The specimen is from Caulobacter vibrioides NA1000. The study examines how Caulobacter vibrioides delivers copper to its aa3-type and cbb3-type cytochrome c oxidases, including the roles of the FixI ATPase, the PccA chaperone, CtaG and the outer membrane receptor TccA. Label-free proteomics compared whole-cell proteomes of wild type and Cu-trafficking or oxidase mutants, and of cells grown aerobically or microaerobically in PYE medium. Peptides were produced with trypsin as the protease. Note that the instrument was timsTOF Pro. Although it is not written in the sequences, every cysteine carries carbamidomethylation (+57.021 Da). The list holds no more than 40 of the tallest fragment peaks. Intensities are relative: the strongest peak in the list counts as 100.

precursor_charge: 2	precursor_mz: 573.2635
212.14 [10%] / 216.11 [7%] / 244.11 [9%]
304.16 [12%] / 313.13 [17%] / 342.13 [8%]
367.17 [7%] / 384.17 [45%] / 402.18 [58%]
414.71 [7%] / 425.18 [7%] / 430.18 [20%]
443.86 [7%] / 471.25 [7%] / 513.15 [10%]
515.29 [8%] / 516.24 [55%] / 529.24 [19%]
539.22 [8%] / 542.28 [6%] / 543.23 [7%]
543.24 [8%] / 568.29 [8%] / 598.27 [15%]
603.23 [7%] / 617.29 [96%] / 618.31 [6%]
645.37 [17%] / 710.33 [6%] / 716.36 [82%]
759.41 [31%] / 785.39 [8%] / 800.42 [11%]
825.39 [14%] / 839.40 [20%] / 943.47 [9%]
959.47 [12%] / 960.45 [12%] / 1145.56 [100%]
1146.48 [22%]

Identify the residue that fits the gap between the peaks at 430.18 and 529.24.
Observed 99.06, residue mass 99.07, matched to valine (V).

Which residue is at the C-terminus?
That is arginine (R).

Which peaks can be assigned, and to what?
304.16	y2
516.24	y4
617.29	y5
716.36	y6
959.47	y8
430.18	b4
529.24	b5
402.18	a4
342.13	int PDE

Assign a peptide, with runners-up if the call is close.
ADGWVTPDER [99%]

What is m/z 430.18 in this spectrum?
The identity of the m/z 430.18 peak is b4: the first 4 residues (ADGW), charge 1+.

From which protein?
Tellurium resistance protein terB (CCNA_03795, A0A0H3CCK0), residues 38 to 47.

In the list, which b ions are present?
b4 and b5.

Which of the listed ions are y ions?
y2, y4, y5, y6 and y8.